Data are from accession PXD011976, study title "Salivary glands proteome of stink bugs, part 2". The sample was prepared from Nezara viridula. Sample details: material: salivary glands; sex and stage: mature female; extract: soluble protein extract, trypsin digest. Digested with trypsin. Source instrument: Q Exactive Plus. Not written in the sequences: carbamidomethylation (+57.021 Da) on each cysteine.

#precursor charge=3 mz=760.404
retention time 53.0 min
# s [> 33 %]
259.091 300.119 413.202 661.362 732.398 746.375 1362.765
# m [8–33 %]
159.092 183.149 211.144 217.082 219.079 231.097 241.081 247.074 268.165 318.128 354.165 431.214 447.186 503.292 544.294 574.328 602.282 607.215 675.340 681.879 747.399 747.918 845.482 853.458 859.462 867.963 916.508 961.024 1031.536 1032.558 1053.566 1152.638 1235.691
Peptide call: EEIFGPIMPIVTVANAHEAIK [0.90]
Share of listed intensity explained: 32%
Bonds covered: 6 of 20
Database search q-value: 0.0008
Protein's organism: Nezara viridula
Peak assignments: 1362.765 is y13, 259.091 is b2, 1053.566 is y10, 681.879 is y13++, 853.458 is y8, 1152.638 is y11, 747.399 is y14++, 231.097 is a2, 268.165 is internal GPI, 354.165 is b3-H2O, 241.081 is b2-H2O
Probably mixed in: SETIIIVCPYADALASASAVAR, charge 3, m/z 760.06; its peaks: 217.082 is b2, 318.128 is b3, 431.214 is b4, 503.292 is y5, 544.294 is b5, 574.328 is y6, 661.362 is y7, 732.398 is y8, 845.482 is y9